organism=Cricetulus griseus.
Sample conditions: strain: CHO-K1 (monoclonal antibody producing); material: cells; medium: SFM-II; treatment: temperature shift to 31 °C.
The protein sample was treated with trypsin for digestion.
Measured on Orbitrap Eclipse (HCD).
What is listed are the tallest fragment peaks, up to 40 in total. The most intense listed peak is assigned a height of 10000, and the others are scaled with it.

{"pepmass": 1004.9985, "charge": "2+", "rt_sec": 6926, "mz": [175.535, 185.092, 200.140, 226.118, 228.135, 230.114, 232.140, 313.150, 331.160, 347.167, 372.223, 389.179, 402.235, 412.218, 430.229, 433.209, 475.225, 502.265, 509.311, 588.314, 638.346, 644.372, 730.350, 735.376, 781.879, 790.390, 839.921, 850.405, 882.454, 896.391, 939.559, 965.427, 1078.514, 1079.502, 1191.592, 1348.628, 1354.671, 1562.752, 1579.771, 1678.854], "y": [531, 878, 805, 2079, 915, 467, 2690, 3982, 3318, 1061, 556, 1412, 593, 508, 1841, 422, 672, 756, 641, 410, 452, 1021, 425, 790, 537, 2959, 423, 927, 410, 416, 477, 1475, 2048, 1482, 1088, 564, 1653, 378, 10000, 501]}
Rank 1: TTQVPQYILDDFIQN(deam)GR
Assignment confidence: very strong, 99%
Alternatives: none found
Calculated monoisotopic mass: 2007.9902 Da
Precursor error: -3.8 ppm
Order taken from the database: T1-Q3, P5-Q6, G16-R17
Assigned peaks: b2-H2O = 185.092, internal QV-CO = 200.140, internal PQ = 226.118, internal QV = 228.135, internal TQ = 230.114, y2 = 232.140, b3-H2O = 313.150, b3 = 331.160, y3 = 347.167, internal PQY = 389.179, a4 = 402.235, b4-H2O = 412.218, b4 = 430.229, y4 = 475.225, internal PQYI = 502.265, y5 = 588.314, y6 = 735.376, y13-NH3++ = 781.879, y13++ = 790.390, y14++ = 839.921, y7 = 850.405, y8 = 965.427, y9 = 1078.514, y10 = 1191.592, y11 = 1354.671, y13-NH3 = 1562.752, y13 = 1579.771, y14 = 1678.854